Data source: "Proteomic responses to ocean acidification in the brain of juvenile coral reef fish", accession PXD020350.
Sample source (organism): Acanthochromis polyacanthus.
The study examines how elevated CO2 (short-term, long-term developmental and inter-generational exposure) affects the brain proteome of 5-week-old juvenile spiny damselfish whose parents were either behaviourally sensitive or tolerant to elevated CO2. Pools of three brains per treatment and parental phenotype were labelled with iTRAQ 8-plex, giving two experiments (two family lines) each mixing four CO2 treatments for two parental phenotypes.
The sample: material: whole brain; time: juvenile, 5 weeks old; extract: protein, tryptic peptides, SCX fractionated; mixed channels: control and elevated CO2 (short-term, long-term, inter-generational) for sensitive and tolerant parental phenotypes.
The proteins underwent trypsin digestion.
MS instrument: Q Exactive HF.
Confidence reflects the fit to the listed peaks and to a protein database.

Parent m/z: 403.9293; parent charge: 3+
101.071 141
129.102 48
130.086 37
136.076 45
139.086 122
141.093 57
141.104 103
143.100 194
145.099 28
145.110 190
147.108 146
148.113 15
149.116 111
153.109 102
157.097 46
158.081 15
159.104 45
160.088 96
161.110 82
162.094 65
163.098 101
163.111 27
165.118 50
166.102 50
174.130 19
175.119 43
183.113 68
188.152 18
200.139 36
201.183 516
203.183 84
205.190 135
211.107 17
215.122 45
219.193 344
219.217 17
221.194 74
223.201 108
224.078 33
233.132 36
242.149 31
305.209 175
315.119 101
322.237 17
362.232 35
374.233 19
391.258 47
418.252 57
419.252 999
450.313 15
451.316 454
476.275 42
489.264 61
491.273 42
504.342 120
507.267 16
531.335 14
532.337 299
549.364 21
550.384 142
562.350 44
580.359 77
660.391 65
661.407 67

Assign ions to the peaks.
y1	451.316
y2	550.384
b1	362.232
b2	419.252
b3	532.337
b5	660.391
a2	391.258
a3	504.342
LGA internal	242.149
whole tag	305.209

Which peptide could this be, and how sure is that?
[+304.2054]-GGLGAVK[+304.2054]
Assignment confidence: 95%

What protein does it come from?
Cytidine monophosphate N-acetylneuraminic acid synthetase a (A0A3Q1FPR1), residues 242 to 248.

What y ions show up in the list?
y1 and y2.

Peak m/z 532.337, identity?
m/z 532.337 is b3: the first 3 residues (GGL), charge 1+.